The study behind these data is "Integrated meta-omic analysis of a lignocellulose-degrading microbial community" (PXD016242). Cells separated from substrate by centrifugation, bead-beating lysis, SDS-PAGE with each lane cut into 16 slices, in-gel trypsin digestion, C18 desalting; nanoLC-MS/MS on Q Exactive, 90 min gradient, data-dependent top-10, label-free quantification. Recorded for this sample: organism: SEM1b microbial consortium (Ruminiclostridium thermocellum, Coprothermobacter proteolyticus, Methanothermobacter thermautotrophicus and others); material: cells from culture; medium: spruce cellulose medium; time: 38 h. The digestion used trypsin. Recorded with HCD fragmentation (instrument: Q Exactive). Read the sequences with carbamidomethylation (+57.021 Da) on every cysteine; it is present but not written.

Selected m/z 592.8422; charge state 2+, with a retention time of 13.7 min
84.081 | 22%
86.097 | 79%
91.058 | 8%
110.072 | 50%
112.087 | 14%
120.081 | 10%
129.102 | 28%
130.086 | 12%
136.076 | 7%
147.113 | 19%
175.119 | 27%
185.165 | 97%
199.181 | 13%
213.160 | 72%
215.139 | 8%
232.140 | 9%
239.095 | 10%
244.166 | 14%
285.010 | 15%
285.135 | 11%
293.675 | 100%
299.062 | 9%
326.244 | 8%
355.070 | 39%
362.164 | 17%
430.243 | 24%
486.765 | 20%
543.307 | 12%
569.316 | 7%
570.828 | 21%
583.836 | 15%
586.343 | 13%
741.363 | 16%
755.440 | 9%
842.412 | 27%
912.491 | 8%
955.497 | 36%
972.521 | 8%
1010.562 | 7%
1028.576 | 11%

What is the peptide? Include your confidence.
VILTGDRPTGR
Reliability: confident, 99%

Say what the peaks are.
175.119 y1+; 232.140 y2+; 430.243 y4+; 586.343 y5+; 293.675 y5++; 972.521 y9+; 486.765 y9++; 543.307 y10++; 213.160 b2+; 326.244 b3+; 755.440 b7+; 1010.562 b10+; 569.316 y5-NH3+; 741.363 y7-NH3+; 842.412 y8-NH3+; 955.497 y9-NH3+; 185.165 a2+; 583.836 p-H2O++; 215.139 int(LT); 86.097 immonium L/I; 112.087 immonium R-NH3

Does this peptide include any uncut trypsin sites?
No, none.

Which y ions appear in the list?
y1, y2, y4, y5, y9 and y10.